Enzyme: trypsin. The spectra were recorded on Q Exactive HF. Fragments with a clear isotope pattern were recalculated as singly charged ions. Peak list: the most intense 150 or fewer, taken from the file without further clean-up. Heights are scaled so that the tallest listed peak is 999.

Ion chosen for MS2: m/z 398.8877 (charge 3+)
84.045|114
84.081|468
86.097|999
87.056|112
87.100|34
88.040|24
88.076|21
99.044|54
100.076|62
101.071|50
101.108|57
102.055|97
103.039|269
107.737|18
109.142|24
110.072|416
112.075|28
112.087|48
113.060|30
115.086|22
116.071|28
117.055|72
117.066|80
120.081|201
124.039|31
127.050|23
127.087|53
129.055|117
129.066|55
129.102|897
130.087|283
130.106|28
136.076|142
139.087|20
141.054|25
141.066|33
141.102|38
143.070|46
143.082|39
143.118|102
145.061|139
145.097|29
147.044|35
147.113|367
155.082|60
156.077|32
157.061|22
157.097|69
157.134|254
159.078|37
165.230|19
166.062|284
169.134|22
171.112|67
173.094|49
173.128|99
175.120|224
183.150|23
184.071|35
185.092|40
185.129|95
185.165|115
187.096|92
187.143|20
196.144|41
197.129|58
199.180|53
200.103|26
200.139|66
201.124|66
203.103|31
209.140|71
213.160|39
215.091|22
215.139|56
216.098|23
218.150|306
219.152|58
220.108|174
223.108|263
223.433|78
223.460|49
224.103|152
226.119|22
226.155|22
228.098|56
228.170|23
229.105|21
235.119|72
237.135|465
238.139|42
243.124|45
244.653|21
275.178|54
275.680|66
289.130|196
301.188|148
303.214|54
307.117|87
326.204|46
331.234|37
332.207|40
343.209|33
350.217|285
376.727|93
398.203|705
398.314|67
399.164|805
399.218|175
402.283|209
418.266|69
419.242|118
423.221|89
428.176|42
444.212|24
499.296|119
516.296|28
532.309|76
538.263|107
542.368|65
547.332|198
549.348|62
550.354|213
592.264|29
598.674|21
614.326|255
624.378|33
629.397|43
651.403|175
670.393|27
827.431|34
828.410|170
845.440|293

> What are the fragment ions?
147.11: y1 +K; 218.15: y2 +A; 331.23: y3 +I; 418.27: y4 +S; 532.31: y5 +N; 845.44: y8 +PSE; 423.22: y8++; 213.16: b2 +LV; 350.22: b3 +H; 129.10: y1-H2O; 130.09: y1-NH3; 200.14: y2-H2O; 201.12: y2-NH3; 827.43: y8-H2O; 828.41: y8-NH3; 332.21: b3-H2O; 516.30: b5-H2O; 185.17: a2; 428.18: int. PSEN; 444.21: int. ENSI; 84.05: immonium E-H2O; 84.08: immonium K-NH3; 86.10: immonium L/I; 87.06: immonium N; 101.11: immonium K; 102.06: immonium E; 110.07: immonium H; 87.10: immonium L/I M+1; 130.11: y1-H2O M+1; 219.15: y2 M+1

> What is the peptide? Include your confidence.
LVHPSENSIAK
Reliability: 99%
Alternative assignments: none close

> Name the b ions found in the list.
b2 and b3.

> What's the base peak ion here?
The m/z 86.097 peak is immonium L/I, meaning the immonium ion of leucine or isoleucine.

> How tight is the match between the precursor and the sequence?
Referenced to the computed m/z of 398.8874, the error is +0.7 ppm.